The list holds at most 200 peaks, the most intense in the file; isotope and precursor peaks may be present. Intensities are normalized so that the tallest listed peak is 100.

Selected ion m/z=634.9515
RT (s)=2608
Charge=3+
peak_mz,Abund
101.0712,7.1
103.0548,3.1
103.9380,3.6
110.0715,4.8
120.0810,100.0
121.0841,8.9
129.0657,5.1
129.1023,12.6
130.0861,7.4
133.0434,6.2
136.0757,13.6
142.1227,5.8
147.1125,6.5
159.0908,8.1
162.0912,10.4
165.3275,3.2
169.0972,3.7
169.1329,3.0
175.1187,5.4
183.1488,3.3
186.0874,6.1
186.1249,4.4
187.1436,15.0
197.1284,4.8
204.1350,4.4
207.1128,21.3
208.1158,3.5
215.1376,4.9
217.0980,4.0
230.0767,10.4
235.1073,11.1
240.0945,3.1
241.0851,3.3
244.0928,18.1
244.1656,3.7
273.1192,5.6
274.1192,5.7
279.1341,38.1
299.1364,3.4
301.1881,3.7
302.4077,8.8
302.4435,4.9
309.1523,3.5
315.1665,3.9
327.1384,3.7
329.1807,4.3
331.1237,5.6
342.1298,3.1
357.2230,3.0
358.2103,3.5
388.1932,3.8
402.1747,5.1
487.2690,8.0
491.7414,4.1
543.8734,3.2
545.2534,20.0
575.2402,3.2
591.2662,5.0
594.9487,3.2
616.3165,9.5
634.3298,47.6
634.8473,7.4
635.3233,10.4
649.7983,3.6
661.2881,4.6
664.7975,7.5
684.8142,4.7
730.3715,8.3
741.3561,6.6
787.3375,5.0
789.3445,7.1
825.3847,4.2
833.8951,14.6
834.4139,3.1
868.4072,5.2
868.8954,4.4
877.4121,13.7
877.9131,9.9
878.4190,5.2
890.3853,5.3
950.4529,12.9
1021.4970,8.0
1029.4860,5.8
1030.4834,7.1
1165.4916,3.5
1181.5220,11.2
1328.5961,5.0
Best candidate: ITDNMFC(cam)AGYK(cam)PDEGK
Probability: 90%
Formula: C81H123N21O28S2
Calculated mass: 1901.8288 Da
Share of listed intensity explained: 39%
Cleavages seen: 10 of 15
Measured neutral mass: 1901.833 Da
Residues the ladder does not order: I1-T2, N4-M5, G9-Y10, P12-E14
Fragment annotation:
120.0810  imm(F)
121.0841  imm(F) isotope
129.1023  y1-H2O
130.0861  y1-NH3
133.0434  imm(C(cam))
136.0757  imm(Y)
147.1125  y1
186.1249  y2-H2O
187.1436  a2
197.1284  b2-H2O
204.1350  y2
215.1376  b2
315.1665  y3-H2O
331.1237  int. TDN
342.1298  int. PDE
545.2534  y5
575.2402  b5
591.2662  y10^2
664.7975  y11^2
730.3715  y6
787.3375  y13^2
950.4529  y8
1021.4970  y9
1181.5220  y10
1328.5961  y11

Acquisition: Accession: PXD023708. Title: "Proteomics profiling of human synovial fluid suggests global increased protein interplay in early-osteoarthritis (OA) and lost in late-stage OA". This one is from Homo sapiens. Recorded for this sample: material: synovial fluid; clinical group: knee osteoarthritis. The digestion used trypsin. Note that the data were acquired on Q Exactive HF-X with HCD fragmentation.